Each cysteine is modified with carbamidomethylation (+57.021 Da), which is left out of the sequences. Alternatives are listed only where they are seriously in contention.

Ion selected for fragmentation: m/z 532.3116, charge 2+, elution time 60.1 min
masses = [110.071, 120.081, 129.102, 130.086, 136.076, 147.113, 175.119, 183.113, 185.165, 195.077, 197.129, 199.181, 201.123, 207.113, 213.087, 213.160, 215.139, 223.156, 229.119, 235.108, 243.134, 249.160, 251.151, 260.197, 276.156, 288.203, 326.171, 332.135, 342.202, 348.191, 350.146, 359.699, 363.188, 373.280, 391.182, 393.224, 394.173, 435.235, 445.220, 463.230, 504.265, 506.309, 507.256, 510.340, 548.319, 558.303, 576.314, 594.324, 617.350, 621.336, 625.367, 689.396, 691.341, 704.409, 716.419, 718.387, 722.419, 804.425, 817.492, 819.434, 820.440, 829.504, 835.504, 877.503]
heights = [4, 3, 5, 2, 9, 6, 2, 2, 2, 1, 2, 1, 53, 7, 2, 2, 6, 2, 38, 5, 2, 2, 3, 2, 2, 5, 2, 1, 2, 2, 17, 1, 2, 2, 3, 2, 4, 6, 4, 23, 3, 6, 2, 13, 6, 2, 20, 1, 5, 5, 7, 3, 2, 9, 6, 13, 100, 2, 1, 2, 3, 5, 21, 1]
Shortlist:
1. DLLPDHILK (high)
Mods: none
Calculated monoisotopic mass: 1062.6073 Da
Cleavages seen: 7 of 8
Fragment ions: y1 147.11, y2 260.20, y3 373.28, y4 510.34, y5 625.37, y6 722.42, y7 835.50, b2 229.12, b3 342.20, b6 691.34, b7 804.43, y1-H2O 129.10, y1-NH3 130.09, y6-H2O 704.41, y7-H2O 817.49, a2 201.12, int(PD) 213.09, int(HI-CO) 223.16, int(HI) 251.15, int(LPD) 326.17, int(PDH) 350.15, int(LPDH) 463.23, int(PDHIL) 576.31, immonium H 110.07

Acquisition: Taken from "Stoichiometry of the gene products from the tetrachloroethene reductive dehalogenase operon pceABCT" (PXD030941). Digestion: trypsin. The data come from Orbitrap Exploris 480.